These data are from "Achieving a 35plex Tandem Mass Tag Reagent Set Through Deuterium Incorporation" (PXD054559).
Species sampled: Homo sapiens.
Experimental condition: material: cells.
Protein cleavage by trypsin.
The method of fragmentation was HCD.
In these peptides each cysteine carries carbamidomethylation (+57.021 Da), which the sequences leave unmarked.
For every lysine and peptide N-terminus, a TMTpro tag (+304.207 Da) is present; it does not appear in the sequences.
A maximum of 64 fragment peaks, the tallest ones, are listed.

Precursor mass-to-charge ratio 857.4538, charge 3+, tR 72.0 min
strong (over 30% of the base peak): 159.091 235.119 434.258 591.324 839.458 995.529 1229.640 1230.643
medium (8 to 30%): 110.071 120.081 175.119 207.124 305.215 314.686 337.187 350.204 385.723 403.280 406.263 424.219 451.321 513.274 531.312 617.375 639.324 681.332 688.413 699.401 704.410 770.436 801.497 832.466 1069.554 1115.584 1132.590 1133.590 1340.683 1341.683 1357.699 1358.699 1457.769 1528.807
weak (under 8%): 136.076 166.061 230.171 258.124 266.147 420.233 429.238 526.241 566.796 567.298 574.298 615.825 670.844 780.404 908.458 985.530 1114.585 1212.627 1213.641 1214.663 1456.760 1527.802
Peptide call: EPPAASWAVQPHYQLPTAFR (prob. 0.99)
Modified residues: only the fixed ones
Elemental formula: C114[13C]7H177N29[15N]2O31
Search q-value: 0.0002
Source protein: Xaa-Arg dipeptidase (PM20D2, Q8IYS1)
Position in protein: 69-88
Organism: Homo sapiens
Order not shown by the fragments: P3-A4, S6-W7, P16-F19
Assigned peaks:
- 110.071: imm(H)
- 120.081: imm(F)
- 136.076: imm(Y)
- 159.091: imm(W)
- 175.119: y1
- 207.124: internal-PH-CO
- 235.119: internal-PH
- 258.124: internal-WA
- 266.147: internal-PPA
- 305.215: cleaved tag
- 337.187: internal-PPAA
- 406.263: a1
- 424.219: internal-PPAAS
- 434.258: b1
- 526.241: internal-QPHY
- 531.312: b2
- 566.796: y9++
- 567.298: y9++ isotope
- 574.298: y5-NH3
- 591.324: y5
- 639.324: internal-PHYQL
- 670.844: y11-NH3++
- 699.401: b4
- 704.410: y6
- 770.436: b5
- 832.466: y7
- 839.458: b6-H2O
- 995.529: y8
- 1114.585: b8
- 1115.584: b8 isotope
- 1132.590: y9
- 1133.590: y9 isotope
- 1213.641: b9
- 1229.640: y10
- 1230.643: y10 isotope
- 1340.683: y11-NH3
- 1341.683: y11-NH3 isotope
- 1357.699: y11
- 1358.699: y11 isotope
- 1456.760: y12
- 1527.802: y13